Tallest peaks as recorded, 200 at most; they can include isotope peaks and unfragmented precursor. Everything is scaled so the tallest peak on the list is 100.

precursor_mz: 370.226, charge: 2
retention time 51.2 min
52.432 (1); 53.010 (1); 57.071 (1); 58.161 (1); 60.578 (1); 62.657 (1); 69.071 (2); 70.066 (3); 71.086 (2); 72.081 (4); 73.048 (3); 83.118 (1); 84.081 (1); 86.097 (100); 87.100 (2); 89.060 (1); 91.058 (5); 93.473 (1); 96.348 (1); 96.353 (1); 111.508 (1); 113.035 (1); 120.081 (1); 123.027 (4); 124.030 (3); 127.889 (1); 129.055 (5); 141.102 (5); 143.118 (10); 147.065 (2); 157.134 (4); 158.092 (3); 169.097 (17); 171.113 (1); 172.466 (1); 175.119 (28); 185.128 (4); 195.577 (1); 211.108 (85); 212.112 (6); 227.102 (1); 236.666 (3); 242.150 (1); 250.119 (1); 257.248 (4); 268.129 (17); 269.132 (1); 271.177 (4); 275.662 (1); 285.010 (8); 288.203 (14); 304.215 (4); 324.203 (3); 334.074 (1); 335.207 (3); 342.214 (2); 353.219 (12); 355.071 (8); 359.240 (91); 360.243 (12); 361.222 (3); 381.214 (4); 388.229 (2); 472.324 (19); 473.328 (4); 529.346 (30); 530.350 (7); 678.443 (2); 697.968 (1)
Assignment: LN[Ammonia-loss]GIALR (75%)
Fragment matches:
m/z 86.097: imm(L/I)
m/z 359.240: y3
m/z 211.108: b2
m/z 529.346: y5
m/z 175.119: y1
m/z 472.324: y4
m/z 268.129: b3
m/z 288.203: y2
m/z 353.219: a4
m/z 360.243: y3 iso1
m/z 143.118: internal-GI-CO
m/z 530.350: y5 iso1
m/z 212.112: b2 iso1
m/z 185.128: internal-IA
m/z 157.134: internal-IA-CO
m/z 271.177: y2-NH3
m/z 381.214: b4
m/z 473.328: y4 iso1
m/z 236.666: y4²⁺
m/z 361.222: precursor-H2O²⁺
m/z 158.092: y1-NH3
m/z 87.100: imm(L/I) iso1
m/z 342.214: y3-NH3
m/z 242.150: internal-GIA
m/z 250.119: b3-H2O
m/z 171.113: internal-GI
m/z 269.132: b3 iso1

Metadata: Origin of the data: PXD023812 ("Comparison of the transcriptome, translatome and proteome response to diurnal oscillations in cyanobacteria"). The sample was prepared from Synechocystis sp. PCC 6803 substr. GT-I. Recorded for this sample: strain: PCC 6803 substrain GT-I; material: cells; medium: BG-11; setting: turbidostat photobioreactor, artificial day-night light regime, 7% CO2. Digest: trypsin. Instrument: Q Exactive HF, HCD.